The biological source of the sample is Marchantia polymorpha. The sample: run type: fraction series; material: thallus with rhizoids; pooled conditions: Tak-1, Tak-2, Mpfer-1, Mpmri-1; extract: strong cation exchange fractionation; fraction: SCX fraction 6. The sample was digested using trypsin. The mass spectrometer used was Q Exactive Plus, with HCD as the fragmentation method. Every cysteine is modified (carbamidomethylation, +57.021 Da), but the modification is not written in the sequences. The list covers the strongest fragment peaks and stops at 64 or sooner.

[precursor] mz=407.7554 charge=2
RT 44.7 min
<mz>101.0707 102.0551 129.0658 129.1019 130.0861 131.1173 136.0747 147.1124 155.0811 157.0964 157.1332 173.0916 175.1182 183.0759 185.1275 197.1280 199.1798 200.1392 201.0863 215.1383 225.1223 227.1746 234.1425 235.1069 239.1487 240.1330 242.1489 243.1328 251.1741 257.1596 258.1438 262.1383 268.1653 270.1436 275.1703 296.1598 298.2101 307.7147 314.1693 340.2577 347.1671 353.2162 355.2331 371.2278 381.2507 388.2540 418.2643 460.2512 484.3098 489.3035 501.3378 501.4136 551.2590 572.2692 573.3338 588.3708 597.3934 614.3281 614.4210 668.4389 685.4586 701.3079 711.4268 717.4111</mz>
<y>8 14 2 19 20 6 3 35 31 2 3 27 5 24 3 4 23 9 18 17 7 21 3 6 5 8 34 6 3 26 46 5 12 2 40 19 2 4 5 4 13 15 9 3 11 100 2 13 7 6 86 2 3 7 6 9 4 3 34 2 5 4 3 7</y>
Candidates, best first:
1. EALLLQK, 99%
Modifications: none
Molecular formula: C37H67N9O11
Calculated mass: 813.4960 Da
Precursor error: +0.3 ppm
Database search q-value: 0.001
Measured neutral mass: 813.496 Da
Interpreted peaks: 101.07 imm Q, 102.06 a1, 129.10 y1-H2O, 130.09 y1-NH3, 147.11 y1, 157.13 int(AL-CO), 173.09 a2, 183.08 b2-H2O, 185.13 int(AL), 199.18 int(LL-CO), 201.09 b2, 227.17 int(LL), 242.15 int(LQ), 251.17 y4++, 257.16 y2-H2O, 258.14 y2-NH3, 275.17 y2, 296.16 b3-H2O, 298.21 int(ALL), 307.71 y5++, 314.17 b3, 340.26 int(LLL), 355.23 int(LLQ), 371.23 y3-NH3, 388.25 y3, 484.31 y4-NH3, 501.34 y4, 597.39 y5-NH3, 614.42 y5, 685.46 y6